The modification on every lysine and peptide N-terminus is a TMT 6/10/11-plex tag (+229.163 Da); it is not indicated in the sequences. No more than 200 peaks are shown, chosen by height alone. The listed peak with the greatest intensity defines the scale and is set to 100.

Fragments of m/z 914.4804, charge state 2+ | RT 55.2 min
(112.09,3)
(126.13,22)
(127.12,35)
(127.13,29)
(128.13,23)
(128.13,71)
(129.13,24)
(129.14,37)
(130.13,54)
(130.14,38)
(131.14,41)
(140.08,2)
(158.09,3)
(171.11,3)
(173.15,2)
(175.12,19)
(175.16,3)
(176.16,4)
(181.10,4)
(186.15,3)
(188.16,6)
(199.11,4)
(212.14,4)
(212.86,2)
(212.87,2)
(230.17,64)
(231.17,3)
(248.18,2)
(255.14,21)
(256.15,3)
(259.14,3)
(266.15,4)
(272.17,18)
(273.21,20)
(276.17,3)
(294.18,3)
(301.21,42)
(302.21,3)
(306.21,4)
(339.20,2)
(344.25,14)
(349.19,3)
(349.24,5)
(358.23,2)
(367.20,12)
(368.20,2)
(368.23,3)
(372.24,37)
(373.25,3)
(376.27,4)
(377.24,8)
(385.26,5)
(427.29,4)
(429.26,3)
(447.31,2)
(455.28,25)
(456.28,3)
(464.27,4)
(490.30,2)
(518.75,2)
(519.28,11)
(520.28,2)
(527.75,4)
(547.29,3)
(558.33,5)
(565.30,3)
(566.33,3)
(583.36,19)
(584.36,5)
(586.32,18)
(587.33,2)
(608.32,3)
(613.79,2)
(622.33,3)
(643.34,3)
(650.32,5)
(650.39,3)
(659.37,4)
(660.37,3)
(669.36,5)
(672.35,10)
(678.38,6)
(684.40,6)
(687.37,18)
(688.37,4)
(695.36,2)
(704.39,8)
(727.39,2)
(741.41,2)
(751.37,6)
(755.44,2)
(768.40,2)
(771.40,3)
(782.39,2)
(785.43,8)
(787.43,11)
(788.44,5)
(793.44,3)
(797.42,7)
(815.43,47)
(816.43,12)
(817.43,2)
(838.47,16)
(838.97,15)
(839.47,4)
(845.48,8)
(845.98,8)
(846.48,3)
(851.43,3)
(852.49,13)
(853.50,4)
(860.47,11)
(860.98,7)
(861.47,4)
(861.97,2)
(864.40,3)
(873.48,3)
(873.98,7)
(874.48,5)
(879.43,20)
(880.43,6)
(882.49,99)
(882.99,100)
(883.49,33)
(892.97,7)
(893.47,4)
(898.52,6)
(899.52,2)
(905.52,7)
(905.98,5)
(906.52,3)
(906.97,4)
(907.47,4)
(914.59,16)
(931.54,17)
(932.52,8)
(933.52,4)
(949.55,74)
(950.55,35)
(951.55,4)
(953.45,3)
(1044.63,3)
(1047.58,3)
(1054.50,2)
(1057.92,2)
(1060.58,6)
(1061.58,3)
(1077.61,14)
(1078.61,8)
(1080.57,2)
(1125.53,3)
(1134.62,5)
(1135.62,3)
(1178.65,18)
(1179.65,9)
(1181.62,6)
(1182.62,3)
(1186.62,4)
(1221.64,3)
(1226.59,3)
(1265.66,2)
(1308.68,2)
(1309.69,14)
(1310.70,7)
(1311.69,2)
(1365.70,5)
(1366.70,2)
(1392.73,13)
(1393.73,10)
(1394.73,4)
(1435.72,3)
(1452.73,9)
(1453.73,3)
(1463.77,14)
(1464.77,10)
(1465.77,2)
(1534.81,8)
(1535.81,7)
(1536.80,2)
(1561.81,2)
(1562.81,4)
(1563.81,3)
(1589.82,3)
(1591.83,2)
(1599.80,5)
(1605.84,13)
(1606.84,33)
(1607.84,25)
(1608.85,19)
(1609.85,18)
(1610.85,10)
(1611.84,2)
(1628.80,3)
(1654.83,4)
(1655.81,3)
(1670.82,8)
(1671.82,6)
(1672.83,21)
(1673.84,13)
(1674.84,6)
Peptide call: AAM[Oxidation]MTQPPATPTLPR [almost certain]
Elemental formula: C76[13C]4H135N20[15N]O23S2
Mass error: -6.7 ppm
Bond coverage: 13 of 14
Source protein: Ryanodine receptor 1 (RYR1, A0A3Q2ID92)
Organism: Equus caballus
Order not shown by the fragments: P11-T12
Peak identities: {"882.99": "parent-CH4SO^2 M+1", "882.49": "parent-CH4SO^2", "949.55": "y9", "128.13": "tag reporter", "230.17": "tag ion", "130.13": "tag reporter", "815.43": "b6-CH4SO", "301.21": "b1", "131.14": "tag reporter", "130.14": "tag reporter", "129.14": "tag reporter", "372.24": "b2", "950.55": "y9 M+1", "127.12": "tag reporter", "883.49": "parent-CH4SO^2 M+2", "127.13": "tag reporter", "455.28": "b3-CH4SO", "129.13": "tag reporter", "128.13": "tag reporter", "126.13": "tag reporter", "255.14": "y2-NH3", "879.43": "b6", "273.21": "a1", "583.36": "y5", "175.12": "y1", "687.37": "b5-CH4SO", "272.17": "y2", "1178.65": "y11", "586.32": "b4-CH4SO", "931.54": "y9-H2O", "1463.77": "y14-CH4SO", "1309.69": "y12", "1077.61": "y10", "344.25": "a2", "1392.73": "y13-CH4SO", "852.49": "y8", "367.20": "int PPAT", "816.43": "b6-CH4SO M+1", "519.28": "b3", "1393.73": "y13-CH4SO M+1", "1464.77": "y14-CH4SO M+1", "1179.65": "y11 M+1", "932.52": "y9-NH3", "1078.61": "y10 M+1", "1310.70": "y12 M+1", "880.43": "b6 M+1", "684.40": "y6", "751.37": "b5", "1060.58": "y10-NH3", "1181.62": "b10-CH4SO", "905.98": "parent-NH3^2", "584.36": "y5 M+1", "650.32": "b4", "385.26": "y3", "266.15": "int PPA", "951.55": "y9 M+2", "853.50": "y8 M+1", "933.52": "y9-NH3 M+1", "688.37": "b5-CH4SO M+1", "1394.73": "y13-CH4SO M+2", "566.33": "y5-NH3", "373.25": "b2 M+1", "368.23": "y3-NH3", "565.30": "int PPATPT", "231.17": "tag ion M+1", "851.43": "a6", "622.33": "a4", "302.21": "b1 M+1", "456.28": "b3-CH4SO M+1", "158.09": "y1-NH3", "1061.58": "y10-NH3 M+1", "1182.62": "b10-CH4SO M+1", "256.15": "y2-NH3 M+1", "112.09": "Imm-R-NH3", "755.44": "y7", "1080.57": "b9-CH4SO", "587.33": "b4-CH4SO M+1", "1465.77": "y14-CH4SO M+2", "1311.69": "y12 M+2", "520.28": "b3 M+1", "368.20": "int PPAT M+1", "817.43": "b6-CH4SO M+2"}

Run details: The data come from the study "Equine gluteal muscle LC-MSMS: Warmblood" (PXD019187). The sample was prepared from Equus caballus. Sample details: strain: Warmblood; material: gluteus medius muscle; mixed groups: myofibrillar myopathy and control horses in one TMT10 set; extract: RIPA buffer protein extract, tryptic peptides. Digestion of the proteins employed trypsin. The instrument in this experiment was Q Exactive HF.